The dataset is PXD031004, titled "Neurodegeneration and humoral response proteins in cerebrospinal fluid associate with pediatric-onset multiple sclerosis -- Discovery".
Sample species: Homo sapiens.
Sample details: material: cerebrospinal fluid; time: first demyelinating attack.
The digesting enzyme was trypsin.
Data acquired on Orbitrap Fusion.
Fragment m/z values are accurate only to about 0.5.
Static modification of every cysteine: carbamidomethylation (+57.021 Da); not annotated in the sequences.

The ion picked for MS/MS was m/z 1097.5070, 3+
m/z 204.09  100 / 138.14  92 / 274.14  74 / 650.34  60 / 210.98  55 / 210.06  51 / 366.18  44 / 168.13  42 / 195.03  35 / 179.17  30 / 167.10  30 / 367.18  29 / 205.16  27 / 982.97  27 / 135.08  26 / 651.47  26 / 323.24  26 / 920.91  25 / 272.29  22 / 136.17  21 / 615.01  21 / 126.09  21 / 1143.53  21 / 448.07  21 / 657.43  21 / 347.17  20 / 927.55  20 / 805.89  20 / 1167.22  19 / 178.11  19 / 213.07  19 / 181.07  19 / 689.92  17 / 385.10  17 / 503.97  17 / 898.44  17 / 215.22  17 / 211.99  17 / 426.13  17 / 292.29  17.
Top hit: ESLDPVQEPGGQAEADGDVPGPRGEAEGQAEAK
ID confidence: 90%
PTMs: none | Molecular formula: C135H212N40O56 | Theoretical neutral mass: 3289.4971 Da | Precursor mass error: +0.6 ppm | Share of listed intensity explained: 24% | Bond coverage: 6 of 32 | Source protein: Cell growth regulator with EF hand domain protein 1 (CGREF1, Q99674) | Residues: 200-232 | Protein's organism: Homo sapiens | Neutral mass: 3289.499 Da | Stretches of unproven order: E1-E14, A15-G17, D18-P20, G21-G28, E31-K33
Fragment annotation:
* 347.17 = y3
* 210.06 = y4^2
* 274.14 = y5^2
* 650.34 = y13^2
* 805.89 = y16^2
* 927.55 = y19^2
* 982.97 = y20-H2O^2
* 898.44 = b8 or b18^2